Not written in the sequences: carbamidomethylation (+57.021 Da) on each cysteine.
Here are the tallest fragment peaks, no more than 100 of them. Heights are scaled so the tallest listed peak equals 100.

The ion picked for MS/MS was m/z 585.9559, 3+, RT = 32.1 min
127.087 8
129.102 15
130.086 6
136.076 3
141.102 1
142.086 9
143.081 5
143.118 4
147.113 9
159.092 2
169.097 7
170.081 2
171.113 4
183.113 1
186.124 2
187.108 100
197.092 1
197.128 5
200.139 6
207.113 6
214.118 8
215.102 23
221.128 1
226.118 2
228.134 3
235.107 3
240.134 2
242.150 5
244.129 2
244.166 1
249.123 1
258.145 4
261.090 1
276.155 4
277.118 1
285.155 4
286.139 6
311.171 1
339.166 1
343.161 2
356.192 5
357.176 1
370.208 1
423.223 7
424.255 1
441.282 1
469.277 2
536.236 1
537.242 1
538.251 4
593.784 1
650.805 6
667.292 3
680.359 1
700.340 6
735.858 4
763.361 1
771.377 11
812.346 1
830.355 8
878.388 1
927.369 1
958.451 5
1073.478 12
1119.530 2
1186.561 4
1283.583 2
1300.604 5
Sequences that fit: {"DVAAVNIDKYEDFEK": "very high"}
Modifications: none; Theoretical neutral mass: 1754.8363 Da; Bond coverage: 13 of 14; From protein: Malonyl CoA-acyl carrier protein transacylase (fabD, A0AAQ2U903); Protein positions: 315-329; Protein's organism: Roseburia intestinalis; Order not fixed by the main ion series: D1-V2
Fragment matches:
m/z 147.113: y1
m/z 276.155: y2
m/z 423.223: y3
m/z 538.251: y4
m/z 667.292: y5
m/z 830.355: y6
m/z 958.451: y7
m/z 1073.478: y8
m/z 537.242: y8(2+)
m/z 1186.561: y9
m/z 593.784: y9(2+)
m/z 1300.604: y10
m/z 650.805: y10(2+)
m/z 700.340: y11(2+)
m/z 735.858: y12(2+)
m/z 771.377: y13(2+)
m/z 215.102: b2
m/z 286.139: b3
m/z 357.176: b4
m/z 129.102: y1-18
m/z 130.086: y1-17
m/z 812.346: y6-18
m/z 1283.583: y10-17
m/z 197.092: b2-18
m/z 339.166: b4-18
m/z 187.108: a2
m/z 258.145: a3
m/z 143.081: AA internal
m/z 143.118: VA-28 internal
m/z 171.113: VA internal
m/z 186.124: VN-28 internal
m/z 200.139: NI-28 internal
m/z 214.118: VN internal
m/z 228.134: NI internal
m/z 242.150: VAA internal
m/z 244.129: DK internal
m/z 249.123: FE-28 internal
m/z 277.118: FE internal
m/z 285.155: AVN internal
m/z 343.161: NID internal
m/z 356.192: AAVN internal
m/z 536.236: DKYE internal
m/z 136.076: Imm-Y

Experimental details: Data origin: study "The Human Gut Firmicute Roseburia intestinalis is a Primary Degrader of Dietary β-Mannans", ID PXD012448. Organism: Roseburia intestinalis L1-82. Digestion: trypsin. Fragmentation was carried out by HCD, with Q Exactive as the instrument.